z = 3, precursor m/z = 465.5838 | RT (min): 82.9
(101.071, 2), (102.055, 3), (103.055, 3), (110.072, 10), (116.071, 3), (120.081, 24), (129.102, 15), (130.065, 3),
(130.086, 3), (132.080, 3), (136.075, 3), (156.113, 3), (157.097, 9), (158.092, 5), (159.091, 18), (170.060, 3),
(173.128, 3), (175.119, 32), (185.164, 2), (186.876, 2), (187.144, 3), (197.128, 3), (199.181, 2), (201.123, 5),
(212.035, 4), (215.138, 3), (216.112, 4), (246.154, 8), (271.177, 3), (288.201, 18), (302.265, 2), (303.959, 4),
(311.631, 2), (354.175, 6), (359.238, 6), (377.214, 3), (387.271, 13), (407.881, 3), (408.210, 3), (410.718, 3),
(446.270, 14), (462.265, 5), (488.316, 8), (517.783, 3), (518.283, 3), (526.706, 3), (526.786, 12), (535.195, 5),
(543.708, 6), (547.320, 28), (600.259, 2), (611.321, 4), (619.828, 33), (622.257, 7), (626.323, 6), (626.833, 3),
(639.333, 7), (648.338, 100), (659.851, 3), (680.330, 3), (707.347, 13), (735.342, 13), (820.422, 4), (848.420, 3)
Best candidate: VGWEQLLTSIAR with a sodium ion in place of a proton (+21.982 Da) (unlocalised) - 0.90
Source protein: Alpha-actinin-3 (Actn3, O88990); Location: 728-739; Measured neutral mass: 1393.730 Da
Ions assigned:
y1 175.119
y2 246.154
y3 359.238
y4 446.270
y5 547.320
y9++ 526.786
y10++ 619.828
y11++ 648.338
b2 157.097
b5 622.257
b6 735.342
b7 848.420
y1-NH3 158.092
y9-H2O++ 517.783
y10-NH3++ 611.321
y11-H2O++ 639.333
a2 129.102
a6 707.347
SI-CO internal 173.128
LT-CO internal 187.144
LT-H2O internal 197.128
SI internal 201.123
LT internal 215.138
imm Q 101.071
imm W 159.091
y9-H2O++ isotope 518.283

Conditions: Biological source: Mus musculus. The proteins underwent trypsin digestion. Acquired on Q Exactive HF with HCD.